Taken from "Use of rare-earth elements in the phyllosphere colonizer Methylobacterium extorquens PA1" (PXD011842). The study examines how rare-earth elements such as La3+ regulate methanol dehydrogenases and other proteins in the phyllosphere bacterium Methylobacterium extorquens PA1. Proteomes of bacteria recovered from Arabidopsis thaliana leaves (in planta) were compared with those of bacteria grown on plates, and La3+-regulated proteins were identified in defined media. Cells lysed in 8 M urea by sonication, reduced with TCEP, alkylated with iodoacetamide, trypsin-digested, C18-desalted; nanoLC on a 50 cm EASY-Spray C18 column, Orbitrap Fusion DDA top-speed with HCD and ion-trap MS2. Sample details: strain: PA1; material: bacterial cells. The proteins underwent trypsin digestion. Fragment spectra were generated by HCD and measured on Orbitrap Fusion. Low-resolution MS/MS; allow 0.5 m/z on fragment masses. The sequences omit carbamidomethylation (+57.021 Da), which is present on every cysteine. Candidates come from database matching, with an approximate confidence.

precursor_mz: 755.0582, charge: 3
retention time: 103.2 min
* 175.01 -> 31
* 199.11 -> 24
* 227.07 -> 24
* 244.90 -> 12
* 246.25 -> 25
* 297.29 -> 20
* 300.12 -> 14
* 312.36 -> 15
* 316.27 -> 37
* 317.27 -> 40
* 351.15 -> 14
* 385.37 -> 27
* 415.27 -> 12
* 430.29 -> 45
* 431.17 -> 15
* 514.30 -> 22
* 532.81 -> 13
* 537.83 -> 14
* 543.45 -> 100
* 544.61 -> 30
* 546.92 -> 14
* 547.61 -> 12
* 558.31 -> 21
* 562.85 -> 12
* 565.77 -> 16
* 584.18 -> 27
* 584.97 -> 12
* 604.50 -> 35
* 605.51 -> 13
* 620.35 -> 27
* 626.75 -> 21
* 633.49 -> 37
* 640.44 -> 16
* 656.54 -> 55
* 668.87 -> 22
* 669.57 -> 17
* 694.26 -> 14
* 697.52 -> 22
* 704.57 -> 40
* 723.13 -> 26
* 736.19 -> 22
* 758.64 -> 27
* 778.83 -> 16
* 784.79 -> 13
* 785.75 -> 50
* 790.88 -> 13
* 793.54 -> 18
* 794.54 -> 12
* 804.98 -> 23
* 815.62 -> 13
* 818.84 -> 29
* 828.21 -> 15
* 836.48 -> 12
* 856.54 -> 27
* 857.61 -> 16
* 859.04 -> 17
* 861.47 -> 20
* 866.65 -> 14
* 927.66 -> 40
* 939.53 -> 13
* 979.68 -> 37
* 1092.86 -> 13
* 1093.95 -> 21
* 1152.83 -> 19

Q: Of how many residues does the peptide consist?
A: 22 residues.

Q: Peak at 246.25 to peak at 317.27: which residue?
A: With a residue mass of 71.04, alanine (A) matches the gap of 71.02.

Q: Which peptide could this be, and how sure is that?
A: ELEHAAAADAIDEAAELIIAAR, 99%

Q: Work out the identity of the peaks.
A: y1 (175.01) | y2 (246.25) | y3 (317.27) | y4 (430.29) | y5 (543.45) | y6 (656.54) | y7 (785.75) | y8 (856.54) | y9 (927.66) | y14²⁺ (736.19) | b8 (793.54) | b10 (979.68) | b11²⁺ (546.92) | b12²⁺ (604.50) | b13²⁺ (668.87) | b14²⁺ (704.57) | b11-H2O²⁺ (537.83) | y4+i (431.17) | y5+i (544.61) | y8+i (857.61)

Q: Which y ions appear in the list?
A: y1, y2, y3, y4, y5, y6, y7, y8, y9 and y14.

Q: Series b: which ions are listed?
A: b8, b10, b11, b12, b13 and b14.

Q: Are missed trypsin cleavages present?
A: None were missed.